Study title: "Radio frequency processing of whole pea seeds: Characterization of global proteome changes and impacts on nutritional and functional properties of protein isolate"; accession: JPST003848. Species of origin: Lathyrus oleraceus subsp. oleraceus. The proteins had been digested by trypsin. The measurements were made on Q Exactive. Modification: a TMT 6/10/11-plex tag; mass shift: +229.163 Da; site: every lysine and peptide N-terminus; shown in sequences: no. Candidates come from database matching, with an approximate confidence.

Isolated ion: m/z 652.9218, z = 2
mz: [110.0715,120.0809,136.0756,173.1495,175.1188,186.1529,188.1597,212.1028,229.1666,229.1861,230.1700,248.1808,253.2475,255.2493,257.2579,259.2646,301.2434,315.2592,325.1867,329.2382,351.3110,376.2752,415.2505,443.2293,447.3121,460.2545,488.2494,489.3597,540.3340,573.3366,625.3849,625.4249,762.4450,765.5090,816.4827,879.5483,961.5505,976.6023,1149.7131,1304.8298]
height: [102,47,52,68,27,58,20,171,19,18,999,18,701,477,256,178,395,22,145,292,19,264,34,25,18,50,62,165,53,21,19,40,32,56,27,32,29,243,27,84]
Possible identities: {"VPNLYIK": "95%"}
Mods: only the fixed ones; Chemical formula: C57[13C]8H107N11[15N]2O14; Theoretical neutral mass: 1303.8270 Da; Intensity explained: 53%; Backbone bonds with an ion: 5 of 6; Source protein: Eukaryotic translation initiation factor 3 subunit C (KIW84_015904, A0A9D5BS69); Protein positions: 114-120; Measured neutral mass: 1303.829 Da
Interpreted peaks: 376.2752 = y1+ +K; 489.3597 = y2+ +I; 765.5090 = y4+ +LY; 879.5483 = y5+ +N; 976.6023 = y6+ +P; 329.2382 = b1+ +V; 540.3340 = b3+ +PN; 816.4827 = b5+ +LY; 301.2434 = a1+; 1304.8298 = p+; 325.1867 = internal PNL; 488.2494 = internal PNLY; 136.0756 = imm Y; 230.1700 = cleaved tag